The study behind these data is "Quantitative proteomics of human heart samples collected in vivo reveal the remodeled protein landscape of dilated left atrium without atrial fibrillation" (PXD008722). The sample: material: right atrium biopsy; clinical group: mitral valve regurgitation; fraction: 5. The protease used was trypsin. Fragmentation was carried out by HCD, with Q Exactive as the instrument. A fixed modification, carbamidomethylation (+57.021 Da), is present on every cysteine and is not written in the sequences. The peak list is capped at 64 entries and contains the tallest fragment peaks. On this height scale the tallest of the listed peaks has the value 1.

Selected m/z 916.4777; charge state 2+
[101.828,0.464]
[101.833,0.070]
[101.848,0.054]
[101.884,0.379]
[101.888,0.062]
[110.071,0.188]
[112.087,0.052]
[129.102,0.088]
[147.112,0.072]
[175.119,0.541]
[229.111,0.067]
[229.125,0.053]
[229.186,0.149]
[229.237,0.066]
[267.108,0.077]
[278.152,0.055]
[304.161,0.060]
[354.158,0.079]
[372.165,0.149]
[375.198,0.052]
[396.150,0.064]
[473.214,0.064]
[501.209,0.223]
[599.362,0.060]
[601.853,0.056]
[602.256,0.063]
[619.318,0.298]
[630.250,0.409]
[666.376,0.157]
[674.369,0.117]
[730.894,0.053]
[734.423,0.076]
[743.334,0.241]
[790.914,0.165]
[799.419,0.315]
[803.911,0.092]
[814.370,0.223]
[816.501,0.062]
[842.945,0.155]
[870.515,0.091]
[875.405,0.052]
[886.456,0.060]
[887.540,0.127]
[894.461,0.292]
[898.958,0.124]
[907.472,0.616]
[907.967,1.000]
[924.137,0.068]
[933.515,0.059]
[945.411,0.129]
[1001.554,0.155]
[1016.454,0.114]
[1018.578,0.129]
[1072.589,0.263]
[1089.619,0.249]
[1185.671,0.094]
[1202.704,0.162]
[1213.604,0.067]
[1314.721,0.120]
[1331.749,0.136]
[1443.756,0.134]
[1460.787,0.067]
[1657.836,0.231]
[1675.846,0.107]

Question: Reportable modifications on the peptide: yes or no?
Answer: Modifications to report: none.

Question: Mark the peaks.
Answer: {"175.119": "y1", "816.501": "y7", "887.540": "y8", "1018.578": "y9", "1089.619": "y10", "1202.704": "y11", "601.853": "y11^2+", "1331.749": "y12", "666.376": "y12^2+", "1460.787": "y13", "730.894": "y13^2+", "799.419": "y14^2+", "842.945": "y15^2+", "372.165": "b3", "501.209": "b4", "630.250": "b5", "743.334": "b6", "814.370": "b7", "945.411": "b8", "473.214": "b8^2+", "1016.454": "b9", "1657.836": "b15", "599.362": "y5-17", "870.515": "y8-17", "1001.554": "y9-17", "1072.589": "y10-17", "1185.671": "y11-17", "1314.721": "y12-17", "1443.756": "y13-17", "790.914": "y14-17^2+", "354.158": "b3-18", "602.256": "a5", "907.472": "prec-18^2+", "907.967": "prec-17^2+", "267.108": "int HE", "396.150": "int HEE", "110.071": "H immonium", "112.087": "R-17 immonium"}

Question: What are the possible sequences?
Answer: FSHEEIAMATVTALRR
Certainty: secure, 99%

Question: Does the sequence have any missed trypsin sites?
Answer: 1, C-terminal to R15.

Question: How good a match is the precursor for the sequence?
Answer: The calculated value is m/z 916.4778, and the resulting error is -0.1 ppm.

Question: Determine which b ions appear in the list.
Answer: b3, b4, b5, b6, b7, b8, b9 and b15.

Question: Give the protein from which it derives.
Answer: Fructose-bisphosphate aldolase A (ALDOA, P04075), residues 244 to 259.